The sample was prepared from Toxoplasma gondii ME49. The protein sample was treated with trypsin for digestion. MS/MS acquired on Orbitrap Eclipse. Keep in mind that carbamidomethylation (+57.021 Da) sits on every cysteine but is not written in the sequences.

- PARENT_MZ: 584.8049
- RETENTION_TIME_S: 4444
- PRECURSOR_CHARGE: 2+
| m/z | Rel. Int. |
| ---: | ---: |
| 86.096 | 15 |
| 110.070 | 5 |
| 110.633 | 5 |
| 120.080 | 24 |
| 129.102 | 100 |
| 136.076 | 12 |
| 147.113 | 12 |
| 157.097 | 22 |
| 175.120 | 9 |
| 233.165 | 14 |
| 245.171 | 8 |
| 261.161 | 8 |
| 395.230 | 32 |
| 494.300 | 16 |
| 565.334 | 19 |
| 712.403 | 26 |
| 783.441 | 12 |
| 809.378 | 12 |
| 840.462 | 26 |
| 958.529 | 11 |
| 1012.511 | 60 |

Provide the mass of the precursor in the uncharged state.
1167.595 Da, from (m/z − 1.00728) × 2.

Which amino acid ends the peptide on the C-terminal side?
The residue is lysine (K).

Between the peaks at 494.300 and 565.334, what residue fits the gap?
A residue mass of 71.037, that of alanine (A), matches the observed gap of 71.034.

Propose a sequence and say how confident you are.
GVGDGAFAVFTK
Confidence in the match: confident
Competing matches: nothing close

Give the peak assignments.
147.113: y1+, 395.230: y3+, 494.300: y4+, 565.334: y5+, 712.403: y6+, 783.441: y7+, 840.462: y8+, 1012.511: y10+, 157.097: b2+, 129.102: a2+, 120.080: imm(F)

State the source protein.
Cysteine repeat modular protein A (TGRH88_069420, A0A7J6K144), residues 831 to 842.

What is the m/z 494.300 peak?
Ion: y4+. m/z: 494.300. Corresponds to the last 4 residues (VFTK), charge 1+.

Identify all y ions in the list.
y1, y3, y4, y5, y6, y7, y8 and y10.